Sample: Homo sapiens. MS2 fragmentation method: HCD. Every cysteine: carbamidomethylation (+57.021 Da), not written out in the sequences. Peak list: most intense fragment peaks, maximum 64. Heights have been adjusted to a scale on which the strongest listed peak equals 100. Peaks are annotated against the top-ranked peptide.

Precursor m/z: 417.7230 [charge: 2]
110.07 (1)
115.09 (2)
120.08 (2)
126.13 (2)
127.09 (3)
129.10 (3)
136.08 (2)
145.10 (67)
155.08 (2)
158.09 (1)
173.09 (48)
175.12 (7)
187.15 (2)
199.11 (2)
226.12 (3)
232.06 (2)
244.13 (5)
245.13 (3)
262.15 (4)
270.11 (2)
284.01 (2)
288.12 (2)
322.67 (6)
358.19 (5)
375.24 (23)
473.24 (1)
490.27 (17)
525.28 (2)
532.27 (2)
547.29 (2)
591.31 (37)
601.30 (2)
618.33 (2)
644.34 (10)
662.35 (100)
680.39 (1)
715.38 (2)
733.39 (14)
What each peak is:
* 175.12 = y1 +R
* 262.15 = y2 +S
* 375.24 = y3 +L
* 490.27 = y4 +D
* 591.31 = y5 +T
* 662.35 = y6 +A
* 733.39 = y7 +A
* 173.09 = b2 +TA
* 244.13 = b3 +A
* 158.09 = y1-NH3
* 245.13 = y2-NH3
* 473.24 = y4-NH3
* 644.34 = y6-H2O
* 322.67 = y6-H2O^2
* 715.38 = y7-H2O
* 358.19 = y7-H2O^2
* 155.08 = b2-H2O
* 226.12 = b3-H2O
* 145.10 = a2
* 270.11 = internal-ATD-H2O
* 288.12 = internal-ATD
Hits:
1) TAATDLSR [99%]
PTMs: none
Intensity explained: 92%
Bond coverage: 7 of 7
From protein: Tumor necrosis factor receptor superfamily member 19 (TNFRSF19, Q9NS68)
Precursor neutral mass: 833.431 Da
Order taken from the database: none